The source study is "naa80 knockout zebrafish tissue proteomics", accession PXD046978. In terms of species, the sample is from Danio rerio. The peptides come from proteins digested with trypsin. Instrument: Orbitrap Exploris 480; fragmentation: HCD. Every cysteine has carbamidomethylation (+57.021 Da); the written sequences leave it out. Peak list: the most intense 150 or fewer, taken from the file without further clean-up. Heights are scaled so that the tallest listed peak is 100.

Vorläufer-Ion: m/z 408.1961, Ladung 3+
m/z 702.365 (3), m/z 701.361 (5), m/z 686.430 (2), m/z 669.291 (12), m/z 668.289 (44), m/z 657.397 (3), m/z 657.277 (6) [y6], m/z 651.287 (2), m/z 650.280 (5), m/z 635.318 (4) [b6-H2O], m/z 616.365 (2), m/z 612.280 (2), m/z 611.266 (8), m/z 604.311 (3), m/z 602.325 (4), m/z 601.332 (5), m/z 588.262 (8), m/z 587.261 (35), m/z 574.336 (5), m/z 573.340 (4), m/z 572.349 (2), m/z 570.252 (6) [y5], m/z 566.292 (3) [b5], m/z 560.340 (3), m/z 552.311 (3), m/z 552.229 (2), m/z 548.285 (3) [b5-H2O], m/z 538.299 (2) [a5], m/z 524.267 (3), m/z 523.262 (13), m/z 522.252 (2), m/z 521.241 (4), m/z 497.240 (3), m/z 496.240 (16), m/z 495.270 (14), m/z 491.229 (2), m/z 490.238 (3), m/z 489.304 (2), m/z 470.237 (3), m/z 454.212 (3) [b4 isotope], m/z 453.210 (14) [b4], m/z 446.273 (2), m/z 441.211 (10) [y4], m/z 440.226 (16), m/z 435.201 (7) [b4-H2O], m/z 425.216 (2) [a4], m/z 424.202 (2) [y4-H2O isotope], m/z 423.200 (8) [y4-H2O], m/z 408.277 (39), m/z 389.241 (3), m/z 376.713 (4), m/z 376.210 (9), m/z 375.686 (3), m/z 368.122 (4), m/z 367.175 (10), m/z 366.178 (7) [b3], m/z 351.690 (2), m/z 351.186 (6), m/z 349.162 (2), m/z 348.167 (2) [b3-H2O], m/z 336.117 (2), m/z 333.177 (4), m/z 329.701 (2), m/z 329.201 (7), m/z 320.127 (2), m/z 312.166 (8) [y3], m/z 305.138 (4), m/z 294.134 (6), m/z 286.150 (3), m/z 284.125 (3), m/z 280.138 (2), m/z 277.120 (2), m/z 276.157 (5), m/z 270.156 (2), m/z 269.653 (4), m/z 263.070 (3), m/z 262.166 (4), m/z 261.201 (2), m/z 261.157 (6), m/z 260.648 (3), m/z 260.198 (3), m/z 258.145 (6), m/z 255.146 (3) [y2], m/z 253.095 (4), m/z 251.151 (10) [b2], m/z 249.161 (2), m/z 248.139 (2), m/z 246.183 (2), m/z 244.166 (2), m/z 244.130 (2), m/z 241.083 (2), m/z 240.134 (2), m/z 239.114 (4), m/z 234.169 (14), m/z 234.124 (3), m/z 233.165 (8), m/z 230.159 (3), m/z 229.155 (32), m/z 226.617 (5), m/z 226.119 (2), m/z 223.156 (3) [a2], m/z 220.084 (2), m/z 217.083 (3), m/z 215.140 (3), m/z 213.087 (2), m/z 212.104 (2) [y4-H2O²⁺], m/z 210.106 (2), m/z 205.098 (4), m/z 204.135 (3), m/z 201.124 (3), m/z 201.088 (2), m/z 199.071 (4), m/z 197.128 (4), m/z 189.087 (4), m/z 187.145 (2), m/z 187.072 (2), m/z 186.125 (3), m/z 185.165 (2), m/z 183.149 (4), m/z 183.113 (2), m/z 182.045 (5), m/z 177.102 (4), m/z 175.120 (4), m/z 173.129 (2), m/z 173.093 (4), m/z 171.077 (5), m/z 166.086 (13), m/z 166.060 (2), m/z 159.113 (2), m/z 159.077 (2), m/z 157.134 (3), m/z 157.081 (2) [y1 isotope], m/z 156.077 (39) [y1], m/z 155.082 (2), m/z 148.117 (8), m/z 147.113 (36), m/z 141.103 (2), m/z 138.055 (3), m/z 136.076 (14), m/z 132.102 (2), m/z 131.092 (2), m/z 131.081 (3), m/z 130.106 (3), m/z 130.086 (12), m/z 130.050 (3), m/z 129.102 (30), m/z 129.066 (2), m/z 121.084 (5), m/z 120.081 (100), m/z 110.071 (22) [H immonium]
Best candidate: LHDSISEEGVH (firm)
PTMs: none; Elemental formula: C51H79N15O20; Theoretical neutral mass: 1221.5626 Da; Cleavages seen: 9 of 10; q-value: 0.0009; Species: Danio rerio